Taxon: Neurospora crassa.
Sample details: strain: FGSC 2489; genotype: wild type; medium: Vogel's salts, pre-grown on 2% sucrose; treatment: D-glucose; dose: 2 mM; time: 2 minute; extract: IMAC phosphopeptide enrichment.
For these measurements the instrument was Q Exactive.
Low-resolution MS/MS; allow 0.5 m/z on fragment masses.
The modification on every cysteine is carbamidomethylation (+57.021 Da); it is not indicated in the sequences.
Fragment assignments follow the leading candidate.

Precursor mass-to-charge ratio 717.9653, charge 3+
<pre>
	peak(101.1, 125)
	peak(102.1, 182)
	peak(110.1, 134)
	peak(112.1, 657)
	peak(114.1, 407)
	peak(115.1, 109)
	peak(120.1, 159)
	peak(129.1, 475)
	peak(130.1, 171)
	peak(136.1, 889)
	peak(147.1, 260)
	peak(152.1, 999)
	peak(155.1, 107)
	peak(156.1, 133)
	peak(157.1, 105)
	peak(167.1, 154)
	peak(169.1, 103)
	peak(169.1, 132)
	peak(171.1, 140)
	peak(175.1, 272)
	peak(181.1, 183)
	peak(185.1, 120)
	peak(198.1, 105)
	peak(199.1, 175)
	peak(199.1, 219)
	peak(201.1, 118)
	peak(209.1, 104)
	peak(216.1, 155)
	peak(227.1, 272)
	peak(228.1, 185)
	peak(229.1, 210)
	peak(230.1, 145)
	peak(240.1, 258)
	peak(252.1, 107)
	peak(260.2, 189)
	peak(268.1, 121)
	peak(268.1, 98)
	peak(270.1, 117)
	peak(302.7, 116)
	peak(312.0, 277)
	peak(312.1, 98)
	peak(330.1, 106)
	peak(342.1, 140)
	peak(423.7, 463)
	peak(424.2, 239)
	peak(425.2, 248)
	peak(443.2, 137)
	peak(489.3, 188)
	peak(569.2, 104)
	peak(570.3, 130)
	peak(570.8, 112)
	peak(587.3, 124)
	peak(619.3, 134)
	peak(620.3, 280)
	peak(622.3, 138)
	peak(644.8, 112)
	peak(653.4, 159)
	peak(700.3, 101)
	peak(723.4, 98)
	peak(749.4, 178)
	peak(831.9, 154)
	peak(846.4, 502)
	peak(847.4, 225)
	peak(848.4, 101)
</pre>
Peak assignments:
175.1  y1
443.2  y3
619.3  y9²⁺
653.4  b10²⁺
749.4  y6-H3PO4
846.4  b13-H2O²⁺
129.1  a1
120.1  F immonium
136.1  Y immonium
Suggested sequence: RT(ph)S(ph)DVPVKYVCFPS(ph)TR
P(correct): 55%
Next best: RT(ph)S(ph)DVPVKYVCFPST(ph)R - 25%
Measured neutral mass: 2150.874 Da